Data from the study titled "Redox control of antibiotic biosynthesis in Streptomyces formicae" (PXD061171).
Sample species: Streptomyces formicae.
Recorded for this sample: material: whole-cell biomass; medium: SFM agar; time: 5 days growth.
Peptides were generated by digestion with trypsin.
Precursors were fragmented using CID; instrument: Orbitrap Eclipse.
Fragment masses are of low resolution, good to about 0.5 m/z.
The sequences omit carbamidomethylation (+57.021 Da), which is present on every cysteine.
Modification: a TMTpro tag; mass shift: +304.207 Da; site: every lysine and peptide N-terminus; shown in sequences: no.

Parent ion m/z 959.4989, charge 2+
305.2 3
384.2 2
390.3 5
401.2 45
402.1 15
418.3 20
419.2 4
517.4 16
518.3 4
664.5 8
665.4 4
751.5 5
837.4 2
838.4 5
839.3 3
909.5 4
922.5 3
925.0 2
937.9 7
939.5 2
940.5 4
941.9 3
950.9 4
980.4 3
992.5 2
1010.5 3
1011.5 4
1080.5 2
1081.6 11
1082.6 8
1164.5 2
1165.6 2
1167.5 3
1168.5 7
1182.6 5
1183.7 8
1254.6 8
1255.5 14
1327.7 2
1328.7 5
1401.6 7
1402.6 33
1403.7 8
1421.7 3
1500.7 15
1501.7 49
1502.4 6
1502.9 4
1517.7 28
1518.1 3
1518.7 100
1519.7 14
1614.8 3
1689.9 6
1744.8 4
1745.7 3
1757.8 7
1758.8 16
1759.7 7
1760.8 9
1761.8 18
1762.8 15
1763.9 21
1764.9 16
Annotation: y3+ at 401.2, y7+ at 837.4, y10+ at 1080.5, y11+ at 1167.5, y12+ at 1254.6, y13+ at 1401.6, y14+ at 1500.7, b1+ at 418.3, b2+ at 517.4, b3+ at 664.5, b4+ at 751.5, b5+ at 838.4, b6+ at 939.5, b7+ at 1010.5, b8+ at 1081.6, b9+ at 1182.6, b11+ at 1402.6, b12+ at 1517.7, b13+ at 1614.8, y3-NH3+ at 384.2, b6-NH3+ at 922.5, b7-H2O+ at 992.5, b9-NH3+ at 1165.6, b10-H2O+ at 1327.7, b10-NH3+ at 1328.7, a1+ at 390.3, y3+ M+1 at 402.1, b2+ M+1 at 518.3, b3+ M+1 at 665.4, b5+ M+1 at 839.3, b8+ M+1 at 1082.6, b11+ M+1 at 1403.7
Assignment: IVFSSTAATYGDPER
Match confidence: confident, 99%
Could also be: -
Chemical formula: C79[13C]7H133N19[15N]2O28
Theoretical neutral mass: 1916.9804 Da
Precursor mass error: +1.5 ppm
Cleavages seen: 12 of 14
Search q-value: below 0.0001
From protein: UDP-glucose 4-epimerase (KY5_0697c, A0A291Q2J6)
Protein positions: 110-124
Species: Streptomyces formicae
Precursor neutral mass: 1916.983 Da